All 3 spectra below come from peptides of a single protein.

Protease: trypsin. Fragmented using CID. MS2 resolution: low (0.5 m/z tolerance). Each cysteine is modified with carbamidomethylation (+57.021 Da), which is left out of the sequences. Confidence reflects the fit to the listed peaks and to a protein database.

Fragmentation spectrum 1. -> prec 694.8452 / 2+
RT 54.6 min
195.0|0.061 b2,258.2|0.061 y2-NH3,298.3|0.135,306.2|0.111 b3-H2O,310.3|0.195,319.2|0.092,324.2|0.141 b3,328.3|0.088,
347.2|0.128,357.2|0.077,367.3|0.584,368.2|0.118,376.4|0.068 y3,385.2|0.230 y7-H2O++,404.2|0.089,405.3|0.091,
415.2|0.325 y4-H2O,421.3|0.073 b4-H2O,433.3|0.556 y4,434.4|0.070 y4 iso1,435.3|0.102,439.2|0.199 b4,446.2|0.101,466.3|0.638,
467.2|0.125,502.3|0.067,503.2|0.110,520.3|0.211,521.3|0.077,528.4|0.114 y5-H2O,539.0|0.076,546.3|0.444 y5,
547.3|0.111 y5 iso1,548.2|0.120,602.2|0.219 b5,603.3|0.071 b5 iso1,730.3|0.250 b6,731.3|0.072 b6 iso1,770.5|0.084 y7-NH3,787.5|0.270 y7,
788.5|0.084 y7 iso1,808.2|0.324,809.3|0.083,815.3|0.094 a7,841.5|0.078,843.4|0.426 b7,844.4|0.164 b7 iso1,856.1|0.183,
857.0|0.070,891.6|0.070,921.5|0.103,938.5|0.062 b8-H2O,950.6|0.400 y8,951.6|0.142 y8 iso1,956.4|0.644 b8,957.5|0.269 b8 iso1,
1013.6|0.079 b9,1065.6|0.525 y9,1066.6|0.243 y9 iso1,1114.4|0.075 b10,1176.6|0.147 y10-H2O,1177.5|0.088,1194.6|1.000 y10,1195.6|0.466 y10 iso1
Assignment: GHEDYQIIGTQK
Estimated probability: 99%
Alternative assignments: nothing close

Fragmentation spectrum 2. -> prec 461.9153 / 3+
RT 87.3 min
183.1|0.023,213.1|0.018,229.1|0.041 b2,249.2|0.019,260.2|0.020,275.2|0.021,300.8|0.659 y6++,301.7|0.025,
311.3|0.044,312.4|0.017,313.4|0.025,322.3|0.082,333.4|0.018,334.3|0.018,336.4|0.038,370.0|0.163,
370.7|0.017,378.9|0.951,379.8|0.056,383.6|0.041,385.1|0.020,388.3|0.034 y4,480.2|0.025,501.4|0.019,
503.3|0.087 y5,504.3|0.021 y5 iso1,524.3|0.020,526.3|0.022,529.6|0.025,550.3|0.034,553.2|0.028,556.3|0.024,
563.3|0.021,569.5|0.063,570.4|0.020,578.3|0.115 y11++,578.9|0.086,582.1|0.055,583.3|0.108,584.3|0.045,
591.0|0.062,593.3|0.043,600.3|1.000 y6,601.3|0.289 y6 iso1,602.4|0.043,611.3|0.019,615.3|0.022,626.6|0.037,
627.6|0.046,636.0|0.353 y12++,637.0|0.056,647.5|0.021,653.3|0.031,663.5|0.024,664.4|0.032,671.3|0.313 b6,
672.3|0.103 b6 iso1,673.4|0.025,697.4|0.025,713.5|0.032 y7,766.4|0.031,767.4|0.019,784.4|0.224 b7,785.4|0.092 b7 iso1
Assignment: LDGHTFIPDAVAK
Estimated probability: 99%
Alternative assignments: nothing close

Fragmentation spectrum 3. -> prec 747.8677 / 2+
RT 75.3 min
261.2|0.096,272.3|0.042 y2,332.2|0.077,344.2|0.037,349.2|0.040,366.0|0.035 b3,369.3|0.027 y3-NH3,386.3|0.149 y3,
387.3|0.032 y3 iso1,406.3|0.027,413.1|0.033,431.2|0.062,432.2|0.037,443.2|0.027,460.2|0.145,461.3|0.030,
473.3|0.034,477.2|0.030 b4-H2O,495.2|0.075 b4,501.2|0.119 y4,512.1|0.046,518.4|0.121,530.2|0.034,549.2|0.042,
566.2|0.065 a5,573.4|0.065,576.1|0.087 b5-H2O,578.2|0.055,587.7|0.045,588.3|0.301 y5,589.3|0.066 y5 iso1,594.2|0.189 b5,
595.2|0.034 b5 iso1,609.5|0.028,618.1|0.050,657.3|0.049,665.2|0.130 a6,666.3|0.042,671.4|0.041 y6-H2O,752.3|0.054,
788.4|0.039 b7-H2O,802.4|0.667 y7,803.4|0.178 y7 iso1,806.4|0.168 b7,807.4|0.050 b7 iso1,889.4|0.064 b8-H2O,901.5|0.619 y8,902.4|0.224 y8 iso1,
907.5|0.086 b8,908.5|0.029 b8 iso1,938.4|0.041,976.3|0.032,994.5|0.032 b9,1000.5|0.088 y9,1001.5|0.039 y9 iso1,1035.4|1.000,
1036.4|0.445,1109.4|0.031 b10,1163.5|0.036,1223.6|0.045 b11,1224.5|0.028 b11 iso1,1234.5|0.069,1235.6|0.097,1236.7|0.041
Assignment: YSDEVVITSDNPR
Estimated probability: 90%
Alternative assignments: nothing close

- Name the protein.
  UDP-N-acetylmuramoyl-L-alanyl-D-glutamate--2,6-diaminopimelate ligase (murE, Q6MIF4, Bdellovibrio bacteriovorus).

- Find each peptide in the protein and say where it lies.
  LDGHTFIPDAVAK (47-59), YSDEVVITSDNPR (405-417), GHEDYQIIGTQK (469-480).

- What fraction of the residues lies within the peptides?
  That is 38 of 496 residues, so 8%.